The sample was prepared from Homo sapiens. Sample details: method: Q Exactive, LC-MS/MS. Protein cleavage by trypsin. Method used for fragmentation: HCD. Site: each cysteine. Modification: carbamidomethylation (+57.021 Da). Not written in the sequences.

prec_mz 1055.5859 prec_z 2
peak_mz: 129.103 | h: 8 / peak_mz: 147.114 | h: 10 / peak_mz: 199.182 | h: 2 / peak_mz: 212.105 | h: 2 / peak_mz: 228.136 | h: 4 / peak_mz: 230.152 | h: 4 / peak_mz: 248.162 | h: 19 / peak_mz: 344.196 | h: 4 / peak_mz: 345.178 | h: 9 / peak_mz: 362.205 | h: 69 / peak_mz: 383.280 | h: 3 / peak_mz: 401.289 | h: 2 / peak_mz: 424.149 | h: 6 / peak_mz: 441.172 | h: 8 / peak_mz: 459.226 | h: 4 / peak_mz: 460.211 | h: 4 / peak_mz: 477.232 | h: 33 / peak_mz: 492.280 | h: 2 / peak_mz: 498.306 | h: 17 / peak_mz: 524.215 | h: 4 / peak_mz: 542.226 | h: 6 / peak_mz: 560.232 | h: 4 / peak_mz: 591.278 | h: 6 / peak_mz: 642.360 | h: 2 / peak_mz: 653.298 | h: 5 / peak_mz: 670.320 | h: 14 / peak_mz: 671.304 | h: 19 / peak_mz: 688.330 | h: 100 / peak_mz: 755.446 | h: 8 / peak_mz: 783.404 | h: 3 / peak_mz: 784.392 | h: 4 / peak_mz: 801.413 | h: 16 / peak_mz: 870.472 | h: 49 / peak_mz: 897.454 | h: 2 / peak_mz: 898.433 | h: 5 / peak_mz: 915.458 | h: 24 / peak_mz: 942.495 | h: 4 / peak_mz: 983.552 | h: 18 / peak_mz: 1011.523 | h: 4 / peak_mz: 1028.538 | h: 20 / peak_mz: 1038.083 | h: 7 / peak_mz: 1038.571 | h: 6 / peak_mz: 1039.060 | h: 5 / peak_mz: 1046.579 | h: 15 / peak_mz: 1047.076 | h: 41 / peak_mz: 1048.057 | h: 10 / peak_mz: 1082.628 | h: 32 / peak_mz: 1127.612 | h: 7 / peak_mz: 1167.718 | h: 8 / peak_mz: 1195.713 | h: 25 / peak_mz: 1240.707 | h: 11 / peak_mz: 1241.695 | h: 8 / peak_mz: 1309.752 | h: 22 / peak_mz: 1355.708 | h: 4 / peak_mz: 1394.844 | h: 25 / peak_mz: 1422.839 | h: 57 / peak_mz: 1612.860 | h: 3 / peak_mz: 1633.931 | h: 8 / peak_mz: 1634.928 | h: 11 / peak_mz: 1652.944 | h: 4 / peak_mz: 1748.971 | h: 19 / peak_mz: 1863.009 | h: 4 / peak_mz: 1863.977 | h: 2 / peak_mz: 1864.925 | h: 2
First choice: LIRDGSIDLVINLPNN[Deamidated]NTK [99%]
Mods: deamidation on N16 | Mass error: +6.8 ppm | Explained intensity: 92% | Taxon: Homo sapiens | Neutral mass: 2109.157 Da
Marked peaks: 129.10: y(1)-H2O, 147.11: y(1), 199.18: a(2), 212.11: int PN, 228.14: int IN, 230.15: y(2)-H2O, 248.16: y(2), 344.20: y(3)-H2O, 345.18: y(3)-NH3, 362.21: y(3), 383.28: b(3), 441.17: int PNN[Deamidated]N, 459.23: y(4)-H2O, 460.21: y(4)-NH3, 477.23: y(4), 492.28: b(9)++, 498.31: b(4), 542.23: int PNN[Deamidated]NT, 591.28: y(5), 642.36: b(6), 670.32: y(6)-H2O, 671.30: y(6)-NH3, 688.33: y(6), 755.45: b(7), 783.40: y(7)-H2O, 784.39: y(7)-NH3, 801.41: y(7), 870.47: b(8), 897.45: y(8)-H2O, 898.43: y(8)-NH3, 915.46: y(8), 942.50: y(17)++, 983.55: b(9), 1011.52: y(9)-NH3, 1028.54: y(9), 1046.58: parent-H2O++, 1047.08: parent-NH3++, 1082.63: b(10), 1127.61: y(10), 1167.72: a(11), 1195.71: b(11), 1240.71: y(11), 1309.75: b(12), 1394.84: a(13), 1422.84: b(13), 1612.86: y(15), 1633.93: b(15), 1634.93: b(15) 13C, 1748.97: b(16), 1863.01: b(17)